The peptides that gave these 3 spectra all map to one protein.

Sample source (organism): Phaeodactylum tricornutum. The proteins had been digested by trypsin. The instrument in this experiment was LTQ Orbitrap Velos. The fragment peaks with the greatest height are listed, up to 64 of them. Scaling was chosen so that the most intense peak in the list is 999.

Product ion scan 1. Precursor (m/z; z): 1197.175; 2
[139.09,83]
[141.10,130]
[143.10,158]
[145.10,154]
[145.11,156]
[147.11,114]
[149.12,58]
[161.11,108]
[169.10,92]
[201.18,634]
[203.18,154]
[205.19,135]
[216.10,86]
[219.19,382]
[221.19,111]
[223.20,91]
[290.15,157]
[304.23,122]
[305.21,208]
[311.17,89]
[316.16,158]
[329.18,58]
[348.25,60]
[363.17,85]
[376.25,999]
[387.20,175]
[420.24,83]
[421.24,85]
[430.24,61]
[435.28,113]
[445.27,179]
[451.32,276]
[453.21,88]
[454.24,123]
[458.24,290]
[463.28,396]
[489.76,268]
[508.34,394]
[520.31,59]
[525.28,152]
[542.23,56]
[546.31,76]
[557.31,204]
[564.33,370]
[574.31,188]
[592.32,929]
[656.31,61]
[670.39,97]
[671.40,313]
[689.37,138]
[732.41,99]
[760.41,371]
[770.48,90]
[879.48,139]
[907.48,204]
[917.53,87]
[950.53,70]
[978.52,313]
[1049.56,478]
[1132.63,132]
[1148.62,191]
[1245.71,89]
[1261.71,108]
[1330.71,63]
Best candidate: (itraq8)-ASEPAFAAVLSQFVYGK(itraq8) - 99%
Assignments:
141.10: PA-28 internal
169.10: PA internal
216.10: SQ internal
290.15: AFA internal
305.21: cleaved tag
316.16: PAF internal
348.25: a(1)
376.25: b(1)
387.20: PAFA internal
435.28: a(2)
445.27: b(2)-18
451.32: y(1)
458.24: PAFAA internal
463.28: b(2)
508.34: y(2)
557.31: PAFAAV internal
564.33: a(3)
574.31: b(3)-18
592.32: b(3)
671.40: y(3)
689.37: b(4)
732.41: a(5)
760.41: b(5)
770.48: y(4)
879.48: a(6)
907.48: b(6)
917.53: y(5)
978.52: b(7)
1049.56: b(8)
1132.63: y(7)
1148.62: b(9)
1245.71: y(8)
1261.71: b(10)
1330.71: b(11)-18

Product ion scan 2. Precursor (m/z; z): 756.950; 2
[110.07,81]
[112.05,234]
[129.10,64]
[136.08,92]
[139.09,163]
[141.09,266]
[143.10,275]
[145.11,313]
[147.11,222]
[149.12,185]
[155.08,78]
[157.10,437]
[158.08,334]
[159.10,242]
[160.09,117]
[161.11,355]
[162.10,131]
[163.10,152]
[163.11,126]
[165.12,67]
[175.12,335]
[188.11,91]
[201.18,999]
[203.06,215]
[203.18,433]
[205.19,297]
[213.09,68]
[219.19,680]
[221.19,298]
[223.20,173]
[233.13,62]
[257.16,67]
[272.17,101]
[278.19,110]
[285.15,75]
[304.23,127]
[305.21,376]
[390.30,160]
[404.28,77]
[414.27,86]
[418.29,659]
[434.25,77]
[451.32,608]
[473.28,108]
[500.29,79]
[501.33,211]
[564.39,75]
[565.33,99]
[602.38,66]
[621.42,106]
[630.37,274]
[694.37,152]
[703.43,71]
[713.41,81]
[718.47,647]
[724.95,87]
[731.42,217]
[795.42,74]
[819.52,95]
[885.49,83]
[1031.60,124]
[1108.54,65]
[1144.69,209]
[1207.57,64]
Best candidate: (itraq8)-LM(ox)ETPGLK(itraq8) - 99%
Assignments:
305.21: cleaved tag
390.30: a(1)
418.29: b(1)
451.32: y(1)
501.33: b(2)-64
564.39: y(2)
565.33: b(2)
621.42: y(3)
630.37: b(3)-64
694.37: b(3)
718.47: y(4)
724.95: precursor-64^2+
731.42: b(4)-64
795.42: b(4)
819.52: y(5)
885.49: b(6)-64
1031.60: y(7)-64

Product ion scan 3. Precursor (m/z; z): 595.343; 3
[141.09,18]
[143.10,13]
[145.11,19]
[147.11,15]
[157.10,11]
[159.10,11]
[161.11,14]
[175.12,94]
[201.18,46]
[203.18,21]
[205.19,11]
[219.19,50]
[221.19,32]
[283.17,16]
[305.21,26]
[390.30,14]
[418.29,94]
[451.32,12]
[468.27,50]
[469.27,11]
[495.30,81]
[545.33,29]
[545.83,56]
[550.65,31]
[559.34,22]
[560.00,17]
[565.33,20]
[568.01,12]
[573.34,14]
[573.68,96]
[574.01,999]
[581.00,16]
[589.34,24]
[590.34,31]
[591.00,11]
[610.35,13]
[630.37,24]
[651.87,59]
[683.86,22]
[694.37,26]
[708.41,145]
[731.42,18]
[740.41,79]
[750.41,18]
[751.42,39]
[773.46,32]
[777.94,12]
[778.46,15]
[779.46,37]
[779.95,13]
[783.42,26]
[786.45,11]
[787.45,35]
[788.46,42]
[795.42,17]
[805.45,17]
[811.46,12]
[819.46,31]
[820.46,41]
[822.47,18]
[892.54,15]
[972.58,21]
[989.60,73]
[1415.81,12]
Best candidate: (itraq8)-LM(ox)ETPGLK(itraq8)DR - 99%
Assignments:
175.12: y(1)
305.21: cleaved tag
390.30: a(1)
418.29: b(1)
495.30: y(6)^2+
545.83: y(7)^2+
565.33: b(2)
574.01: precursor-64^3+
589.34: precursor-18^3+
610.35: y(8)^2+
630.37: b(3)-64
651.87: y(9)-64^2+
683.86: y(9)^2+
694.37: b(3)
731.42: b(4)-64
795.42: b(4)
805.45: b(9)^2+
892.54: y(5)
972.58: y(6)-17
989.60: y(6)

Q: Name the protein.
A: Phosphoenolpyruvate/phosphate translocator (Tpt1, Q84XB7).

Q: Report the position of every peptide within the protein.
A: ASEPAFAAVLSQFVYGK (182-198), LMETPGLK (250-257), LMETPGLKDR (250-259).

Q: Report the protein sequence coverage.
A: The peptides include 27 of the 385 residues of the protein (7%).